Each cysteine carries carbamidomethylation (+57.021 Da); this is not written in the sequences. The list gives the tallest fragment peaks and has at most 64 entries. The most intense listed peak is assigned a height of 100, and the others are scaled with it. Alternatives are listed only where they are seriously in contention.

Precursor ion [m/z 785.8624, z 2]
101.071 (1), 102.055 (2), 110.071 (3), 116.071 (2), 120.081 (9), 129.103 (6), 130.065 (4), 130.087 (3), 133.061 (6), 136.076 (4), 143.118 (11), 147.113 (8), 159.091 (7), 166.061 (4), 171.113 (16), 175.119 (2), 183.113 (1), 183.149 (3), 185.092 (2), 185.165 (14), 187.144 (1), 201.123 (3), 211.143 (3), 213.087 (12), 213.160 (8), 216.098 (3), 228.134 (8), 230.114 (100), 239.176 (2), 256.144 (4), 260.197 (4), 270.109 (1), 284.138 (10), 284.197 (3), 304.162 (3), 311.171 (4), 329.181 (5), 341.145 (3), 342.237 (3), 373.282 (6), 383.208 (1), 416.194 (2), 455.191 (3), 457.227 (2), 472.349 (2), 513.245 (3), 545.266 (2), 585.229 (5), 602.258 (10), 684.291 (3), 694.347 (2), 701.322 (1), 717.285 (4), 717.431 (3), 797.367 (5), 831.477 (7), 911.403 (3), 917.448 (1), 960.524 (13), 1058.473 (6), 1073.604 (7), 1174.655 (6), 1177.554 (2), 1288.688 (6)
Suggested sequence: VIEDPDGANFPWPN 99%
PTMs: none | Elemental formula: C72H99N17O23 | Intensity explained: 53% | Backbone bonds with an ion: 8 of 13 | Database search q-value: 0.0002 | Protein: Tryparedoxin (O77404) | Organism: Trypanosoma brucei | Neutral mass: 1569.710 Da
Peaks accounted for: 102.06 (imm E), 120.08 (imm F), 133.06 (y1), 159.09 (imm W), 185.17 (a2), 213.09 (y2-NH3), 213.16 (b2), 230.11 (y2), 256.14 (internal PW-CO), 270.11 (internal PDG), 284.14 (internal PW), 341.15 (internal PDGA), 416.19 (y3), 455.19 (internal PDGAN), 457.23 (b4), 513.25 (y4), 602.26 (internal PDGANF), 797.37 (b8), 911.40 (b9), 1058.47 (b10)

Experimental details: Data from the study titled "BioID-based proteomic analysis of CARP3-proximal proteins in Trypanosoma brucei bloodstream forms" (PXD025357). The specimen is from Trypanosoma brucei. Sample conditions: material: cells; time: bloodstream form. Peptides were produced with trypsin as the protease. Acquired on Q Exactive. Fragment peaks have been charge-reduced to 1+ wherever their charge could be determined.